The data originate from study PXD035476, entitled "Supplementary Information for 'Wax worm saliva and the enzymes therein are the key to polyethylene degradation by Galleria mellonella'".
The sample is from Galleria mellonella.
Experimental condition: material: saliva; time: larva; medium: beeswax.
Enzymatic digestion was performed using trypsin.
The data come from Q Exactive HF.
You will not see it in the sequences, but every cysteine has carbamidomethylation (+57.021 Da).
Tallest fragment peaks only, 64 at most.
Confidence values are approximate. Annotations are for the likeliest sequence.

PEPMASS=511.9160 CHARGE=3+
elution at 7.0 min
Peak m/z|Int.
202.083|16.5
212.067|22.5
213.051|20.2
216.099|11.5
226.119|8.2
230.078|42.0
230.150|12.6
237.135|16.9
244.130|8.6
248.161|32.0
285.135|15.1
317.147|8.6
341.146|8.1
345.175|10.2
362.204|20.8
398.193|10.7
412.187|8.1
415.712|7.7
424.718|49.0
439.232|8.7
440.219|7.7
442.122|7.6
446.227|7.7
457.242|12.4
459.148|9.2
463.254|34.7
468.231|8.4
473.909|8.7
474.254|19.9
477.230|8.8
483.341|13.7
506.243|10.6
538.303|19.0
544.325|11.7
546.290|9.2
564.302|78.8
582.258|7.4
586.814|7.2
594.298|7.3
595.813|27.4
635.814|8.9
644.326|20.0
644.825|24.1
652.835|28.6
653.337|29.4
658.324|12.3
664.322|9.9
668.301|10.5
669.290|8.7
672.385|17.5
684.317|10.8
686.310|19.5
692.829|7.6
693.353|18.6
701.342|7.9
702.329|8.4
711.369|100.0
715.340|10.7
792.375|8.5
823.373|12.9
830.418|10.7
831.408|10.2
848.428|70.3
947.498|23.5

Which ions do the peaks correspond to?
| m/z | ion |
|---|---|
| 248.161 | y2 +TK |
| 362.204 | y3 +N |
| 463.254 | y4 +T |
| 564.302 | y5 +T |
| 711.369 | y6 +F |
| 848.428 | y7 +H |
| 424.718 | y7 2+ |
| 947.498 | y8 +V |
| 474.254 | y8 2+ |
| 538.303 | y9 2+ +K |
| 595.813 | y10 2+ +D |
| 652.835 | y11 2+ +N |
| 230.078 | b2 +DN |
| 459.148 | b4 +ND |
| 686.310 | b6 +KV |
| 823.373 | b7 +H |
| 412.187 | b7 2+ |
| 230.150 | y2-H2O |
| 345.175 | y3-NH3 |
| 446.227 | y4-NH3 |
| 546.290 | y5-H2O |
| 693.353 | y6-H2O |
| 830.418 | y7-H2O |
| 831.408 | y7-NH3 |
| 415.712 | y7-H2O 2+ |
| 644.326 | y11-NH3 2+ |
| 701.342 | y12-NH3 2+ |
| 212.067 | b2-H2O |
| 213.051 | b2-NH3 |
| 442.122 | b4-NH3 |
| 668.301 | b6-H2O |
| 669.290 | b6-NH3 |
| 202.083 | a2 |
| 506.243 | precursor-NH3 3+ |
| 216.099 | TN internal |
| 237.135 | VH internal |
| 244.130 | DK internal |
| 285.135 | HF internal |
| 317.147 | TTN internal |
| 457.242 | NDKV internal |
| 644.825 | y11-NH3 2+ iso1 |
| 653.337 | y11 2+ iso1 |

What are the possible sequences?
{"DNNDKVHFTTNTK": "99%"}

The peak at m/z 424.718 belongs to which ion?
m/z 424.718, ion y7 2+, the last 7 residues (HFTTNTK), charge 2+.

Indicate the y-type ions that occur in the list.
y2, y3, y4, y5, y6, y7, y8, y9, y10 and y11.